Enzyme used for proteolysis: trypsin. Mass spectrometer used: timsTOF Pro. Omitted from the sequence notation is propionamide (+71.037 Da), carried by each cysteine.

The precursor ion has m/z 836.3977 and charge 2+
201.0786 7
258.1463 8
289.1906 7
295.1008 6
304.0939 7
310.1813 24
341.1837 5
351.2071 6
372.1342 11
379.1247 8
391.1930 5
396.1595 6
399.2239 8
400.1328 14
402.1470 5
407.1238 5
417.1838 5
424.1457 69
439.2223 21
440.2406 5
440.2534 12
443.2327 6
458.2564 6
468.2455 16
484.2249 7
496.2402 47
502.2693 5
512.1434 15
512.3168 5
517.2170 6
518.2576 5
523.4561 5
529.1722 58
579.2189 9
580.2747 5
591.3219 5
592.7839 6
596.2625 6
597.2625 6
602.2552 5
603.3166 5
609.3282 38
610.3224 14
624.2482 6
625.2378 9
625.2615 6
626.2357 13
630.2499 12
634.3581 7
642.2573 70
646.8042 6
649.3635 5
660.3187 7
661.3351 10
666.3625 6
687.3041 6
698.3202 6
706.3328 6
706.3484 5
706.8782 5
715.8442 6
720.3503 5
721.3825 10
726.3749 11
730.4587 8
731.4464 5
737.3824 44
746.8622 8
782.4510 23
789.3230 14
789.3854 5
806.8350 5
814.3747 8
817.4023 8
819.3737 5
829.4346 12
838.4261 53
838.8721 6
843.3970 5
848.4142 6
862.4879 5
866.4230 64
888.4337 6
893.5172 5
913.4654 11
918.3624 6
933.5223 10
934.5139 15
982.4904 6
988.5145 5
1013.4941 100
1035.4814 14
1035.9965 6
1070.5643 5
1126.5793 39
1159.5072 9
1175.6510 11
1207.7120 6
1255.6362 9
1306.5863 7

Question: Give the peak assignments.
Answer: 304.0939 = CE internal; 310.1813 = y2; 400.1328 = b3-NH3; 417.1838 = CEL internal; 439.2223 = y3; 496.2402 = y4; 518.2576 = LFEQ internal; 529.1722 = b4-NH3; 591.3219 = y5-H2O; 609.3282 = y5; 642.2573 = b5-NH3; 706.3328 = y11-H2O^2; 720.3503 = y6-NH3; 737.3824 = y6; 789.3230 = b6-NH3; 848.4142 = y7-H2O; 866.4230 = y7; 918.3624 = b7-NH3; 1013.4941 = y8; 1126.5793 = y9; 1159.5072 = b9-NH3; 1255.6362 = y10

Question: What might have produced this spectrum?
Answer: QNCELFEQLGEYK [99%]

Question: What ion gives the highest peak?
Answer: The annotation at m/z 1013.4941 is y8, which stands for the last 8 residues (FEQLGEYK), charge 1+.

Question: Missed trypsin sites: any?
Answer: Count: 0.

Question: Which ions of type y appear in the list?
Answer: y2, y3, y4, y5, y6, y7, y8, y9 and y10.

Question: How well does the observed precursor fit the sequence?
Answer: The calculated m/z equals 836.3878; accordingly, the error equals +11.9 ppm.